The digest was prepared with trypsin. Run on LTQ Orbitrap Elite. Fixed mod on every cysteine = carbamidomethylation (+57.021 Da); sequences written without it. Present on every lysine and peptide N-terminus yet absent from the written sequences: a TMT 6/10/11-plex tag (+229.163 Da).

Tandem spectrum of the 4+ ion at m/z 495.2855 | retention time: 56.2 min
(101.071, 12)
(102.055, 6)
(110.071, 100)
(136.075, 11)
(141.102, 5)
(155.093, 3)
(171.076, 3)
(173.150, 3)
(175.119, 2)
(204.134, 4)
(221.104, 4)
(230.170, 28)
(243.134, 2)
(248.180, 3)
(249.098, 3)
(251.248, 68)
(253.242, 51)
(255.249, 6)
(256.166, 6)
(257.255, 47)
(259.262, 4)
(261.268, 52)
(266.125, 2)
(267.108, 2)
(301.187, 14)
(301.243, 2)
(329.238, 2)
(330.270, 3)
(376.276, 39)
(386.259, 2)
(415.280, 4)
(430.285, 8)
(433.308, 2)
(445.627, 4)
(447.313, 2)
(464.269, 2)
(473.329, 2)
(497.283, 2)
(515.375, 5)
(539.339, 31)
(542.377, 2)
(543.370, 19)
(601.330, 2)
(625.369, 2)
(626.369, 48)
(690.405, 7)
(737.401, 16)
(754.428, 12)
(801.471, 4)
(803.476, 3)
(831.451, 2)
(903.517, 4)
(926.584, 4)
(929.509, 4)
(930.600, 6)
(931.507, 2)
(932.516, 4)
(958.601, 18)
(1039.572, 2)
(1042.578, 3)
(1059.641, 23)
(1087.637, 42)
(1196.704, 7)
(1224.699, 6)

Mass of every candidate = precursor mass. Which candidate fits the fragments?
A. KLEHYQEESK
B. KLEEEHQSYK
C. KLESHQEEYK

B
How many b and y ions match? 2 for A, 8 for B and 3 for C.

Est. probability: 99%
Assigned peaks:
110.071: imm H
626.369: y3
1087.637: b5
376.276: y1
539.339: y2
230.170: tag ion
1059.641: a5
958.601: b4
737.401: y4-NH3
754.428: y4
101.071: imm Q
136.075: imm Y
1196.704: a6
102.055: imm E
1224.699: b6
930.600: a4
415.280: b3++
249.098: internal-EH-H2O
266.125: internal-HQ
243.134: internal-LE
267.108: internal-EH